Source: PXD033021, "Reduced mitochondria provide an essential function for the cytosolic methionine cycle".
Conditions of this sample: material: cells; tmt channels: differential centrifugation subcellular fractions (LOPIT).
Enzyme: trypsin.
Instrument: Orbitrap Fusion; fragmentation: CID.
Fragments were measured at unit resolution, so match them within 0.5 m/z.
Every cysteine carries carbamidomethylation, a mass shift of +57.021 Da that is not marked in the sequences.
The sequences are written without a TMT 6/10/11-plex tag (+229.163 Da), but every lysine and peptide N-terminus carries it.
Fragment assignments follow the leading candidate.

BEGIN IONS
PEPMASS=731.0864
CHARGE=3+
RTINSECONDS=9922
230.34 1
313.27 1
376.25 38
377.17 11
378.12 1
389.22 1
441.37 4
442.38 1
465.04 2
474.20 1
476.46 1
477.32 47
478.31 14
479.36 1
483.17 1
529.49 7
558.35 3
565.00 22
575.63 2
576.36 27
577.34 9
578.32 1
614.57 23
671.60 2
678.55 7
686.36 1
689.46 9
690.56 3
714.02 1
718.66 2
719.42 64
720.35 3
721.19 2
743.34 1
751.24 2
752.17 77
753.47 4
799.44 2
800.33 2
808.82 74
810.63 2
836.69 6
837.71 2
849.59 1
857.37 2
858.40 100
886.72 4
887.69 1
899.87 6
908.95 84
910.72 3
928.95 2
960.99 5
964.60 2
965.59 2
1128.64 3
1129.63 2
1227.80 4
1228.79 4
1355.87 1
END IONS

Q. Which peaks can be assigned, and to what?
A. 858.40 -> b13++, 908.95 -> b14++, 752.17 -> b11++, 808.82 -> b12++, 477.32 -> y2, 376.25 -> y1, 576.36 -> y3, 614.57 -> b9++, 565.00 -> b8++, 478.31 -> y2 isotope, 377.17 -> y1 isotope, 689.46 -> y4, 577.34 -> y3 isotope, 678.55 -> b10++, 529.49 -> b7++, 836.69 -> y5, 1227.80 -> b9, 753.47 -> y11++, 441.37 -> b2-H2O, 1228.79 -> b9 isotope, 690.56 -> y4 isotope, 558.35 -> y3-H2O, 1128.64 -> b8, 810.63 -> y12++, 799.44 -> b5, 964.60 -> y6, 837.71 -> y5 isotope, 1129.63 -> b8 isotope, 686.36 -> b4, 442.38 -> b2-H2O isotope

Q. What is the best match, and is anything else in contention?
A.
1. DNINIEEAVQFLVTK - 99%

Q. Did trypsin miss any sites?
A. Count: 0.